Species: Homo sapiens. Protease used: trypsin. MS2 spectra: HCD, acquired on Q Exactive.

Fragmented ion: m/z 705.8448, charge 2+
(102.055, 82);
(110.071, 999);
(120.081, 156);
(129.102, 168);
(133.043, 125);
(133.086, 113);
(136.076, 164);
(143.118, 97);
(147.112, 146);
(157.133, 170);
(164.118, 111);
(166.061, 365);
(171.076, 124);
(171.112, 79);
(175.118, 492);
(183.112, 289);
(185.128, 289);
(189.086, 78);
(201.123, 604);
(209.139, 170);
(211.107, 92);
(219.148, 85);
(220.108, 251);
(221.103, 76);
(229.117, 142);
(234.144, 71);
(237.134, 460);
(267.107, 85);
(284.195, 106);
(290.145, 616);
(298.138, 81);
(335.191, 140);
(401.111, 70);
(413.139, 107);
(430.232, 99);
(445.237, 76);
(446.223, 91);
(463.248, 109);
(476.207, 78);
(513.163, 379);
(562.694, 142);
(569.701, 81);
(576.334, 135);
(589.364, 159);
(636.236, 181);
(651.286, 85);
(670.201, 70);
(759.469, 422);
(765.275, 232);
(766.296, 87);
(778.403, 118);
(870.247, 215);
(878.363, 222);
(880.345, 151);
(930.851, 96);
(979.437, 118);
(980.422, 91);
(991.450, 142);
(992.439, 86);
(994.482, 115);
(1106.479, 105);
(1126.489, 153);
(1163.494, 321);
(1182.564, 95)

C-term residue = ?
K = lysine.

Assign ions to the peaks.
ion	m/z
a1	102.055
y1-H2O	129.102
y1	147.112
a2	201.123
b2-H2O	211.107
b2	229.117
y2	234.144
b3-H2O	298.138
y3	335.191
y4-H2O	445.237
y4-NH3	446.223
y4	463.248
y5	576.334
y7	778.403
y9	994.482
y11	1182.564

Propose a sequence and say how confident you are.
EVSTN[Deamidated]TAMIQTSK (highly likely, 95%)

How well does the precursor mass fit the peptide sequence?
The calculated m/z is 705.8427, so the error is +3.0 ppm.